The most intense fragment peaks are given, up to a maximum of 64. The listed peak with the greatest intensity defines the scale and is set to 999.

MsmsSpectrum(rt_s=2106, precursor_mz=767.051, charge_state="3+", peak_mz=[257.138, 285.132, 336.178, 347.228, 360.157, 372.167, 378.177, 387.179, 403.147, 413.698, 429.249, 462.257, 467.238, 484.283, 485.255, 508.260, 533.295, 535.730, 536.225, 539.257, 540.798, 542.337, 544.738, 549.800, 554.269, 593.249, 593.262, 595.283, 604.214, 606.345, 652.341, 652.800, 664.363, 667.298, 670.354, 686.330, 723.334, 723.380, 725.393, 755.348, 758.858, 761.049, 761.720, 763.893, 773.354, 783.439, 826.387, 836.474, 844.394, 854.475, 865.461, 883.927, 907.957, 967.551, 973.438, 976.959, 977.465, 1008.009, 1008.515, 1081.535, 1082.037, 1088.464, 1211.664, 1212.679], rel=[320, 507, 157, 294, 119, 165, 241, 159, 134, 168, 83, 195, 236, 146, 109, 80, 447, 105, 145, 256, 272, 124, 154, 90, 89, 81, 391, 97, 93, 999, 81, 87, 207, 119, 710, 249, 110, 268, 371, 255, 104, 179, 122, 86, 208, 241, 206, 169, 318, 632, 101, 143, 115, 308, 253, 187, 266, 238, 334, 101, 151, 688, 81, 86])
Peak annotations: y(3) = 347.23, y(4) = 462.26, y(5) = 533.30, y(6) = 670.35, y(7) = 783.44, y(8) = 854.48, y(9) = 967.55, y(9)^2+ = 484.28, y(11) = 1211.66, y(11)^2+ = 606.35, y(14)^2+ = 763.89, y(17)^2+ = 907.96, y(19)^2+ = 1008.01, y(20)^2+ = 1081.54, b(2) = 285.13, b(3) = 372.17, b(4) = 485.26, b(6) = 686.33, b(7) = 773.35, b(7)^2+ = 387.18, b(8) = 844.39, b(9) = 973.44, b(10) = 1088.46, b(10)^2+ = 544.74, b(11)^2+ = 593.26, b(13)^2+ = 723.33, b(14)^2+ = 758.86, b(16)^2+ = 883.93, b(18)^2+ = 976.96, y(6)-H2O = 652.34, y(8)-H2O = 836.47, b(4)-H2O = 467.24, b(5)-H2O = 554.27, b(7)-H2O = 755.35, b(7)-H2O^2+ = 378.18, b(8)-H2O = 826.39, b(8)-H2O^2+ = 413.70, b(10)-H2O^2+ = 535.73, b(10)-NH3^2+ = 536.23, a(2) = 257.14, precursor-H2O^3+ = 761.05, int(DPF) = 360.16, int(SAED) = 403.15, int(PFIA) = 429.25, int(PFIAI) = 542.34, b(18)^2+ 13C = 977.47, y(19)^2+ 13C = 1008.52, y(20)^2+ 13C = 1082.04
Interpretation: HFSISNSAEDPFIAIHADSKL, 0.99
Mods: none | Chemical formula: C103H155N27O33 | Bonds covered: 17 of 20 | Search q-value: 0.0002 | Order taken from the database: S5-N6, S19-L21

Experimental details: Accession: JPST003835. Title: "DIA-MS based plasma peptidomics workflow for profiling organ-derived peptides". Species sampled: Mus musculus. Sample details: material: pancreas; extract: endogenous peptide extract. The peptides were measured without protease digestion. The mass spectrometer was timsTOF HT.